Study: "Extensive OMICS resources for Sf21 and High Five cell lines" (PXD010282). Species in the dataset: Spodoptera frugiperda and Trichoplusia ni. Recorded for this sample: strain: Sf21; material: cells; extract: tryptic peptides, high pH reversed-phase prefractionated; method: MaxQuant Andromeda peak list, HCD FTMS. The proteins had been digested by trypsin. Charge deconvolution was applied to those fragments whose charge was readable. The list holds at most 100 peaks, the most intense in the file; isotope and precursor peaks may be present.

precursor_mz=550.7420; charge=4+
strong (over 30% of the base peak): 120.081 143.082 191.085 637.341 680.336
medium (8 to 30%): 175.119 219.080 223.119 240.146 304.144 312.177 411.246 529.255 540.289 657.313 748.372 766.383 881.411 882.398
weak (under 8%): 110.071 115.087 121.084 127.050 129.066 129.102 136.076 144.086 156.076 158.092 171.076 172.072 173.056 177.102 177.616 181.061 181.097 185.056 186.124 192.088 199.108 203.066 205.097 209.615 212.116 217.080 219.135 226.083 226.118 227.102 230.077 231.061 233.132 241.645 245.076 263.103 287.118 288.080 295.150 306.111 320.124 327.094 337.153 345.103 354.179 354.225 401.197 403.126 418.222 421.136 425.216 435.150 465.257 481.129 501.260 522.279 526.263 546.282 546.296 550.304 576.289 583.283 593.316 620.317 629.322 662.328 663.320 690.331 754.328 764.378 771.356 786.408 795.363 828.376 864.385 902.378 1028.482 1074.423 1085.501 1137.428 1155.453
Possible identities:
  M[Oxidation]RPQQNGGDDGFDEPEVHR (0.99)
Molecular formula: C89H134N30O34S
Error: -0.5 ppm
Share of listed intensity explained: 53%
Cleavages seen: 15 of 18
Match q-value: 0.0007
Order taken from the database: M1-R2, G8-D10
Interpreted peaks: 110.071 [Imm-H] | 120.081 [Imm-F] | 121.084 [Imm-F 13C] | 158.092 [y1-NH3] | 172.072 [int NG] | 173.056 [int GD] | 175.119 [y1] | 177.102 [int GF-CO] | 199.108 [int EP-CO] | 203.066 [int DD-CO] | 205.097 [int GF] | 217.080 [int DE-CO] | 226.118 [int PQ] | 227.102 [int EP] | 230.077 [int GGD] | 231.061 [int DD] | 240.146 [b2-CH4SO] | 245.076 [int DE] | 263.103 [int FD] | 287.118 [b2-NH3] | 295.150 [y2-NH3] | 304.144 [b2] | 312.177 [y2] | 320.124 [int DGF] | 345.103 [int GGDD] | 354.179 [int PQQ] | 401.197 [b3] | 411.246 [y3] | 435.150 [int DDGF] | 465.257 [b4-CH4SO] | 501.260 [a4] | 522.279 [y4-H2O] | 529.255 [b4] | 540.289 [y4] | 593.316 [b5-CH4SO] | 620.317 [y5-NH3] | 629.322 [a5] | 637.341 [y5] | 657.313 [b5] | 748.372 [y6-H2O] | 754.328 [b6-NH3] | 764.378 [b7-CH4SO] | 766.383 [y6] | 771.356 [b6] | 828.376 [b7] | 864.385 [y7-NH3] | 881.411 [y7] | 1028.482 [y8] | 1085.501 [y9] | 1155.453 [b11-NH3]